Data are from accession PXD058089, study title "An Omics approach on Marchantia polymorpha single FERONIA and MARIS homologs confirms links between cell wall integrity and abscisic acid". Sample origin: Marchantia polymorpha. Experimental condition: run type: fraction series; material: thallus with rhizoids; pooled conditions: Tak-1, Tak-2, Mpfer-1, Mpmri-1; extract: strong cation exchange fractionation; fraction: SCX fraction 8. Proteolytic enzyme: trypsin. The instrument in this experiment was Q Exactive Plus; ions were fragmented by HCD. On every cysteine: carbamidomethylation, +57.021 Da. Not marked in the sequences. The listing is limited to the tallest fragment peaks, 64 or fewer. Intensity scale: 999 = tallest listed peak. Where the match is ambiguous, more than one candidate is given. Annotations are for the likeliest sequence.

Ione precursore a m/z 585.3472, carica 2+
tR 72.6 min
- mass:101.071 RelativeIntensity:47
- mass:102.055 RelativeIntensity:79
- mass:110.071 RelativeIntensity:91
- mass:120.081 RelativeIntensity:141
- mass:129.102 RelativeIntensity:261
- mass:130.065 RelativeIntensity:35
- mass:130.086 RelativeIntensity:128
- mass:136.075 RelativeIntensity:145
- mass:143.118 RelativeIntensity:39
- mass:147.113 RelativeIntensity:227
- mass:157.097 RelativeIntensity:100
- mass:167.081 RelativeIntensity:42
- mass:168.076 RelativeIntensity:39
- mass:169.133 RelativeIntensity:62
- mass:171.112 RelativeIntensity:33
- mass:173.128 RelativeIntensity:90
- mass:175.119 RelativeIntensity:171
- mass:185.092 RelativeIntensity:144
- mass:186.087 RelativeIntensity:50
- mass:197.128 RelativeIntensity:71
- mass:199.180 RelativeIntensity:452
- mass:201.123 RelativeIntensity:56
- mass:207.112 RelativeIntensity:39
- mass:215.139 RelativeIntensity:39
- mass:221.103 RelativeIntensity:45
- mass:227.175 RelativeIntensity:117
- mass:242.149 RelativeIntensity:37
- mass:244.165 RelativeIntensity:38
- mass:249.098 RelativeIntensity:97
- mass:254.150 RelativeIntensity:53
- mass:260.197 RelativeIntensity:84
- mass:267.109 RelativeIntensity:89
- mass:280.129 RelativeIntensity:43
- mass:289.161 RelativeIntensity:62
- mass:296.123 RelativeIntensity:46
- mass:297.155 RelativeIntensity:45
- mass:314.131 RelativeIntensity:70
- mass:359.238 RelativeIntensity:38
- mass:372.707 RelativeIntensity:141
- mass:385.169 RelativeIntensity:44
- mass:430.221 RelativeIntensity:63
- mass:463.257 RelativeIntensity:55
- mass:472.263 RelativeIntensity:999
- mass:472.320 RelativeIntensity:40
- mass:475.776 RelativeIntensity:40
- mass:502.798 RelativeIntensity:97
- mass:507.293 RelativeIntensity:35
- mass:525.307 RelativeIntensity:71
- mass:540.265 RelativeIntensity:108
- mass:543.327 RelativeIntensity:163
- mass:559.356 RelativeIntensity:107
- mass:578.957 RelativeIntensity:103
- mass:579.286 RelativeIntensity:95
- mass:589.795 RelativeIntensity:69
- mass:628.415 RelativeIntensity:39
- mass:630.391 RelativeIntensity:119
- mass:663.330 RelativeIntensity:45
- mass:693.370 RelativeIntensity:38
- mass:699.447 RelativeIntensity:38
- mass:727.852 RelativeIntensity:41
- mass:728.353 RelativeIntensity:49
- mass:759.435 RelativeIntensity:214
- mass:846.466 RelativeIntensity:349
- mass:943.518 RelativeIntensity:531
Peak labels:
175.119 → y1
359.238 → y3
472.320 → y4
559.356 → y5
630.391 → y6
759.435 → y7
846.466 → y8
943.518 → y9
472.263 → y9^2
227.175 → b2
463.257 → y9-H2O^2
199.180 → a2
157.097 → internal PS-CO
167.081 → internal PS-H2O
173.128 → internal SL-CO
185.092 → internal PS
201.123 → internal SL
296.123 → internal PSE-H2O
314.131 → internal PSE
385.169 → internal PSEA
102.055 → immonium E
Sequences that fit: {"LIPSEASLAIR": "99%"}
Formula: C52H92N14O16 | Precursor mass error: -1.5 ppm | Matched intensity: 54% | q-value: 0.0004 | Species: Marchantia polymorpha | Neutral mass: 1168.680 Da | Residues whose order the peaks leave open: A9-I10